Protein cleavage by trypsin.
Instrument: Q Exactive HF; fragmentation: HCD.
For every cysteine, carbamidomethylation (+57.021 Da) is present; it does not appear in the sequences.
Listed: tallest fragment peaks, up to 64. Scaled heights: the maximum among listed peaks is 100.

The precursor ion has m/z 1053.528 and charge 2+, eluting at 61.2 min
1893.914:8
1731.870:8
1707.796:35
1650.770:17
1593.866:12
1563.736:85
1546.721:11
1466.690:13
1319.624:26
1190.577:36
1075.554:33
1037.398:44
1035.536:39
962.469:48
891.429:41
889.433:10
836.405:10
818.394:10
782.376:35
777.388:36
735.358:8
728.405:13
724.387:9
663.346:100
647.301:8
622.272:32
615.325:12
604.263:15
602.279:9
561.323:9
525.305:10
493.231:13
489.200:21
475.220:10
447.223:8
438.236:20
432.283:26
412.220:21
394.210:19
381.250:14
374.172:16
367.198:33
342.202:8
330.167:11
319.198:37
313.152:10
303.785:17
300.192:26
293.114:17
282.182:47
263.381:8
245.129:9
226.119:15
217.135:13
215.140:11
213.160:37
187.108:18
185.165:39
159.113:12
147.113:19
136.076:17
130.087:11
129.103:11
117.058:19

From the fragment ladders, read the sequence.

From precursor m/z 1053.528 and charge 2+, the neutral mass comes to 2105.041 Da.

y series (read from the C-terminus; start 19.018, water plus a proton):
y1 147.113: +128.095 = K
y3 367.198: +220.085 = a gap (could be G + Y, in either order)
y4 438.236: +71.038 = A
y6 663.346: +225.110 = a gap (could be P + Q, in either order)
y7 777.388: +114.042 = N
y8 891.429: +114.041 = N
y9 962.469: +71.040 = A
y10 1075.554: +113.085 = L/I
y11 1190.577: +115.023 = D
y12 1319.624: +129.047 = E
y13 1466.690: +147.066 = F
y14 1563.736: +97.046 = P
y15 1650.770: +87.034 = S
y16 1707.796: +57.026 = G
y18 1893.914: +186.118 = a gap (could be S + V, in either order)
From the end of the y ladder to the whole peptide (MH+): 212.13 = a gap (could be L/I + V, in either order)

b ions, from the N-terminus, starting at a proton (1.007):
b2 213.160: +212.153 = a gap (could be L/I + V, in either order)
b3 300.192: +87.032 = S

b 300.192 plus y 1707.796 differs from the neutral mass plus two protons by 99.07 = V

Combined: (212.153 Da)SVGSPFEDLANN(225.110 Da)A(220.085 Da)K. These steps give only the mass of each gap. L is written for L/I.

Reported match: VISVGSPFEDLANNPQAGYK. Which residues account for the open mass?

The gap of 212.153 is VI, calculated 212.152.
The gap of 225.110 is PQ, calculated 225.111.
The gap of 220.085 is GY, calculated 220.085.
Peptide mass: 2105.043 Da (calculated).

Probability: 0.99
Labelled peaks: 129.103 y1-H2O; 130.087 y1-NH3; 136.076 imm(Y); 147.113 y1; 159.113 int SV-CO; 185.165 a2; 187.108 int SV; 213.160 b2; 217.135 int PF-CO; 226.119 int PQ; 245.129 int PF; 282.182 b3-H2O; 300.192 b3; 367.198 y3; 374.172 int PFE; 381.250 b4-H2O; 438.236 y4; 489.200 int PFED; 525.305 b6-H2O; 602.279 int PFEDL; 663.346 y6; 777.388 y7; 782.376 y14²⁺; 891.429 y8; 962.469 y9; 1075.554 y10; 1190.577 y11; 1319.624 y12; 1466.690 y13; 1546.721 y14-NH3; 1563.736 y14; 1650.770 y15; 1707.796 y16; 1893.914 y18